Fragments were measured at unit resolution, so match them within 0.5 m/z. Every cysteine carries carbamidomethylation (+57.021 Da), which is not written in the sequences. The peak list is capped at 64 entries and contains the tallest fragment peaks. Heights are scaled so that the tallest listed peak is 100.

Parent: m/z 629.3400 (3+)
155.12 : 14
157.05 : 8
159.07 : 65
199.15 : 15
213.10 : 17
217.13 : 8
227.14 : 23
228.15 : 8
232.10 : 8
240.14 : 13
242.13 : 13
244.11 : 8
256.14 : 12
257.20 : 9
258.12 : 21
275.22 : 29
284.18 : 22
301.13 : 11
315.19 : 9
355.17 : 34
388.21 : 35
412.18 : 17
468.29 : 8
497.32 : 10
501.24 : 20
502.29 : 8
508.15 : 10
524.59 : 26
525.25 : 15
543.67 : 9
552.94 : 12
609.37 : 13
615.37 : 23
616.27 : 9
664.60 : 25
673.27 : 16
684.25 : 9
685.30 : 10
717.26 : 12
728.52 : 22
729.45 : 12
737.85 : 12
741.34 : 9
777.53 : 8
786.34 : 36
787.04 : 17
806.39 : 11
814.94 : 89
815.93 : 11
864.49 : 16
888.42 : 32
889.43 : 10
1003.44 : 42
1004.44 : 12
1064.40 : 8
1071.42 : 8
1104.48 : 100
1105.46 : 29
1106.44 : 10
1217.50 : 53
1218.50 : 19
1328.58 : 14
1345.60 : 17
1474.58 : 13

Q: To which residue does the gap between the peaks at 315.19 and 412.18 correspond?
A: The observed gap, 96.99, agrees with the residue mass of proline (P), 97.05.

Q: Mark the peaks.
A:
275.22	y2
388.21	y3
501.24	y4
615.37	y5
728.52	y6
888.42	y7
1003.44	y8
1104.48	y9
552.94	y9++
1217.50	y10
609.37	y10++
1345.60	y11
673.27	y11++
1474.58	y12
737.85	y12++
786.34	y13++
814.94	y14++
864.49	y15++
159.07	b2
315.19	b4
412.18	b5
777.53	y13-H2O++
240.14	b3-H2O
684.25	b13-H2O++
258.12	b3 or y2-NH3
543.67	y14+++ or y9-H2O++
616.27	y5 iso1
729.45	y6 iso1
889.43	y7 iso1
1004.44	y8 iso1
1105.46	y9 iso1
1218.50	y10 iso1

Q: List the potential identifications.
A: SAVGPEQLTDCLNILKK
Confidence: firm, 99%

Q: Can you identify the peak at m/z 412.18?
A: For m/z 412.18, the assignment is b5: the first 5 residues (SAVGP), charge 1+.

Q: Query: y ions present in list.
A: y2, y3, y4, y5, y6, y7, y8, y9, y10, y11, y12, y13, y14 and y15.

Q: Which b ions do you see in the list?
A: b2, b4 and b5.